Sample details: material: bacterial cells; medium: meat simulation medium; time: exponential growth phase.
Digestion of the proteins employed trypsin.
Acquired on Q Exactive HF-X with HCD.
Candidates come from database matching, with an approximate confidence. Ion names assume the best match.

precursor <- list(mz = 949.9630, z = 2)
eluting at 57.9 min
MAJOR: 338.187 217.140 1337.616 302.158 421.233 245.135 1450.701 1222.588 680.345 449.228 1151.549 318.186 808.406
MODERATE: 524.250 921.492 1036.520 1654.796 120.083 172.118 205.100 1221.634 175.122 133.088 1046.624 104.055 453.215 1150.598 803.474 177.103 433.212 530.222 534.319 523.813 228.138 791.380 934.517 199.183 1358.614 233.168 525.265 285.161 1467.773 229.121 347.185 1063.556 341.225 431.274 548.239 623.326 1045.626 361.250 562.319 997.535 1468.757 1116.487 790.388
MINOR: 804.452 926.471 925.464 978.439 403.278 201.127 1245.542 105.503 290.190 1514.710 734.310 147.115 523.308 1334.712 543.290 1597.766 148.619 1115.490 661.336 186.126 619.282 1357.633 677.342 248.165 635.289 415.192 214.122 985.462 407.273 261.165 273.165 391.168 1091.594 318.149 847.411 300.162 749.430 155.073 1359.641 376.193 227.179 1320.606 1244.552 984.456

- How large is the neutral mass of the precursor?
  By the relation M = (m/z − 1.00728) × 2, M is 1897.911 Da.

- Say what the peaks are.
  175.122 (y1); 338.187 (y2); 453.215 (y3); 524.250 (y4); 623.326 (y5); 680.345 (y6); 808.406 (y7); 921.492 (y8); 1036.520 (y9); 1151.549 (y10); 1222.588 (y11); 1337.616 (y12); 1450.701 (y13); 1597.766 (y14); 1654.796 (y15); 245.135 (b2); 302.158 (b3); 449.228 (b4); 562.319 (b5); 677.342 (b6); 978.439 (b9); 790.388 (y7-H2O); 791.380 (y7-NH3); 217.140 (a2); 421.233 (a4); 534.319 (a5); 177.103 (GF-CO internal); 201.127 (ID-CO internal); 205.100 (GF internal); 228.138 (GVA internal); 229.121 (ID internal); 233.168 (FI-CO internal); 261.165 (FI internal); 300.162 (IDA internal); 318.186 (IGF internal); 376.193 (FID internal); 431.274 (IGFI internal); 433.212 (GFID internal); 104.055 (M immonium); 120.083 (F immonium)

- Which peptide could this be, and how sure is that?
  MIGFIDADDIQGVADYR, 0.99
Probable co-eluting peptide: GLNVGVLEMGDFASGTSSR (2+), giving 285.161 (b3); 984.456 (y10); 1115.490 (y11); 1357.633 (y13)